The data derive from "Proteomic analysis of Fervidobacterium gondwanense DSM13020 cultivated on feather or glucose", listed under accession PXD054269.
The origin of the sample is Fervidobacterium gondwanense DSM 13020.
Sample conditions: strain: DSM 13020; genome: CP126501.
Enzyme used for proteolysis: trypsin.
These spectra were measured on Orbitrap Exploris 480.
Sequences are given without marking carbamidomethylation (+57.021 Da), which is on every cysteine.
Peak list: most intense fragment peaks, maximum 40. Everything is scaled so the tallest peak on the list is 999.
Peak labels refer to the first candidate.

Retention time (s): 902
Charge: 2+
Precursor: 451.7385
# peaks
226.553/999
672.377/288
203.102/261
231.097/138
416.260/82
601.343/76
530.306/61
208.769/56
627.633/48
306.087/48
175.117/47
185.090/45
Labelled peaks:
672.377 y7
203.102 a2
231.097 b2
416.260 y4
601.343 y6
530.306 y5
175.117 y1
Interpretation: TEAANGIAR
Confidence in the match: very strong
Chemical formula: C36H63N13O14
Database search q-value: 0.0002
Organism: Fervidobacterium gondwanense
Measured neutral mass: 901.462 Da
Residues whose order the peaks leave open: T1-E2, G6-A8